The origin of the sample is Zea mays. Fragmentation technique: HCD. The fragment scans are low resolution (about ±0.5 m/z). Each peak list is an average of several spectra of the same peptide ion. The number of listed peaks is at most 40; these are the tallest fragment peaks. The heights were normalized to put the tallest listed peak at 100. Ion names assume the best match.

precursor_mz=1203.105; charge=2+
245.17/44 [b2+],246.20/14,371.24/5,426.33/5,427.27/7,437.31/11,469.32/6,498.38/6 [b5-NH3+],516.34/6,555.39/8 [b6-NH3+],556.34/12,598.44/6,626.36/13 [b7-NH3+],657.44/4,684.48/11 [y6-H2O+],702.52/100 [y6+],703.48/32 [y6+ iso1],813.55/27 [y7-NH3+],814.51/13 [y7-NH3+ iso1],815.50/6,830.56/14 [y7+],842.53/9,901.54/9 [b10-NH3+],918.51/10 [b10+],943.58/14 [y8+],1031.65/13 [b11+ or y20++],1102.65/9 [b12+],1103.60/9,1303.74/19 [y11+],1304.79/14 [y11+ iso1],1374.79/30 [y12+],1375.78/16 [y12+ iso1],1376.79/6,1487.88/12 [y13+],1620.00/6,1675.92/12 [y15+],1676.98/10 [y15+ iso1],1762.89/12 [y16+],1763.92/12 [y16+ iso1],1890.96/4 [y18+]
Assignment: PFVNGGASGMLATC(+57.02)VIQPIDMVK (near certain, 99%)
Modified residues: carbamidomethylation on C14
Calculated monoisotopic mass: 2404.1953 Da
Explained intensity: 80%
Bond coverage: 10 of 22
Stretches of unproven order: P1-F2, V3-G5, G6-A7, G9-M10, T13-V15, P18-K23